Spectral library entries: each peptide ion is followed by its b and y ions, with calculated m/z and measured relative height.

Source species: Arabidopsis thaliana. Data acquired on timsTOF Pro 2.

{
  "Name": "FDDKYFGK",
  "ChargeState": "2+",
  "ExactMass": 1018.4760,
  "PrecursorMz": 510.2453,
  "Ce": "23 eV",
  "msms": [[351.203,100,"y3"],[378.130,91,"b3"],[669.288,83,"b5"],[872.415,67,"y7"],[514.266,61,"y4"],[757.388,51,"y6"]]
}

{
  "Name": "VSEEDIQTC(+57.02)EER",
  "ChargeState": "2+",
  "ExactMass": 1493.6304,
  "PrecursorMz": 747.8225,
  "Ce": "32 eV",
  "msms": [[593.235,100,"y4"],[801.362,88,"b7"],[822.341,74,"y6"],[560.220,61,"b5"],[445.193,54,"b4"],[673.304,49,"b6"],[316.150,48,"b3"],[1395.569,46,"y11"],[304.162,44,"y2"],[694.282,38,"y5"],[1179.495,36,"y9"],[902.410,33,"b8"],[1050.452,32,"y8"],[935.425,7,"y7"]]
}

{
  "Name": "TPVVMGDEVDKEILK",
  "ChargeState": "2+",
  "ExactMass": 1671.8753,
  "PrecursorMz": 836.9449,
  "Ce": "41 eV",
  "msms": [[745.445,100,"y6"],[397.245,92,"b4"],[528.285,81,"b5"],[1145.605,73,"y10"],[700.333,69,"b7"],[1375.714,38,"y12"],[1276.645,28,"y11"],[829.376,24,"b8"],[298.176,13,"b3"]]
}